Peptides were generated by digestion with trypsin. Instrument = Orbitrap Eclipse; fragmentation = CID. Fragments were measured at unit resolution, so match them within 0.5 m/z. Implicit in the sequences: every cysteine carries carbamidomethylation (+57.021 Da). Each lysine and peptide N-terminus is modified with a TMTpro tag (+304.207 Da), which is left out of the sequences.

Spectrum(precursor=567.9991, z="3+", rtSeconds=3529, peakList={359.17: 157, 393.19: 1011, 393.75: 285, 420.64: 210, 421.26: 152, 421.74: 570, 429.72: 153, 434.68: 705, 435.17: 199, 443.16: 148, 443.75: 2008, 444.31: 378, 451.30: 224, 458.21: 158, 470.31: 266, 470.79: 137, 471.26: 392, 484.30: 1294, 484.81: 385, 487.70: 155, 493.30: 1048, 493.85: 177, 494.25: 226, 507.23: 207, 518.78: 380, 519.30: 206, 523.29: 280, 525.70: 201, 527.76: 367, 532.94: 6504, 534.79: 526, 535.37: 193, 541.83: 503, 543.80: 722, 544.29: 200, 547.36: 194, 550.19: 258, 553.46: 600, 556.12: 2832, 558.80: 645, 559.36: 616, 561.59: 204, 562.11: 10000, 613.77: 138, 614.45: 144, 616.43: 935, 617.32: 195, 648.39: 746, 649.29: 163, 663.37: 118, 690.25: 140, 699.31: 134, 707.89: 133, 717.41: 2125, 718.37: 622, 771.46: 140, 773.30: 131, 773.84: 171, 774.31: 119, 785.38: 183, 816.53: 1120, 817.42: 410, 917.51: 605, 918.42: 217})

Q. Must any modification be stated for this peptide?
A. No modifications to list.

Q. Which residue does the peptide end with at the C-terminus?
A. Arginine (R).

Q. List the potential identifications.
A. LTEHTVTGTVALR - secure, 99%

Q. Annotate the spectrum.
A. 393.19 b4^2 | 443.75 b5^2 | 484.30 b6-H2O^2 | 493.30 b6^2 | 519.30 b2 | 527.76 y10^2 | 543.80 b7^2 | 559.36 y5 | 562.11 parent-H2O^3 | 616.43 y6 | 617.32 y6 13C | 648.39 b3 | 649.29 b3 13C | 717.41 y7 | 718.37 y7 13C | 816.53 y8 | 817.42 y8 13C | 917.51 y9 | 918.42 y9 13C

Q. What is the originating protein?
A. Glycerol operon regulatory protein (KY5_1138, A0A291Q3T5), residues 188 to 200.

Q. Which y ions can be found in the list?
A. y5, y6, y7, y8, y9 and y10.

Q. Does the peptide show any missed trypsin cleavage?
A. Missed cleavages: none.